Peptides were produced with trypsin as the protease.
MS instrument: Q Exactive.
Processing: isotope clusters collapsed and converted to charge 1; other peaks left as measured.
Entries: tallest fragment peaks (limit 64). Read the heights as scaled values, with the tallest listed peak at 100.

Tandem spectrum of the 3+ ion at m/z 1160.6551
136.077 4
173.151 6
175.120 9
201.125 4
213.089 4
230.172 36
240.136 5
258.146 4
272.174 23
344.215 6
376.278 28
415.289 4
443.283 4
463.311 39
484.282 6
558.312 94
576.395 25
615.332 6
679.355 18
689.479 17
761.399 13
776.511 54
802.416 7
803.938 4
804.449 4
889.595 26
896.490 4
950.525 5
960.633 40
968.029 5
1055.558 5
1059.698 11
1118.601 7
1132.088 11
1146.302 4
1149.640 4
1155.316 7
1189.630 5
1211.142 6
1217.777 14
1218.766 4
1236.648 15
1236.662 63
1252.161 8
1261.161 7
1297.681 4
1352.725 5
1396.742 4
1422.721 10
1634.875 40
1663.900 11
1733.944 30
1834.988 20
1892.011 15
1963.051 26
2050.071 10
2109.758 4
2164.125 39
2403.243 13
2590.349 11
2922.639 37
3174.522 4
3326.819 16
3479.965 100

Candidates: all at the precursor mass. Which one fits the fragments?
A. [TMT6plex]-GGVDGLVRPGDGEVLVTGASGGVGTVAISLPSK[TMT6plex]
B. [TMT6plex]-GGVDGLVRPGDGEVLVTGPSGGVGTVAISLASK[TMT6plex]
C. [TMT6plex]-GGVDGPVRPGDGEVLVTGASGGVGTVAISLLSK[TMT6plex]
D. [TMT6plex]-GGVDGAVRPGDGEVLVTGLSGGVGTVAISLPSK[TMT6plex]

[TMT6plex]-GGVDGPVRPGDGEVLVTGASGGVGTVAISLLSK[TMT6plex] (C). The matched b and y ions number 7 for A, 7 for B, 27 for C and 7 for D.

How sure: 99%
Peaks accounted for:
376.278 y1
463.311 y2
576.395 y3
689.479 y4
776.511 y5
889.595 y6
960.633 y7
1059.698 y8
1217.777 y10
2922.639 y29
344.215 b2
443.283 b3
558.312 b4
615.332 b5
484.282 b8^2
1236.648 b11
1422.721 b13
761.399 b14^2
1634.875 b15
1733.944 b16
1834.988 b17
1892.011 b18
1963.051 b19
2050.071 b20
2164.125 b22
1211.142 b25^2
1352.725 b28^2
950.525 b8-NH3
2403.243 b25-H2O
1252.161 b26-NH3^2
415.289 a3
3479.965 precursor
201.125 int(VT)
240.136 int(VTG-H2O)
258.146 int(VTG)
230.172 cleaved tag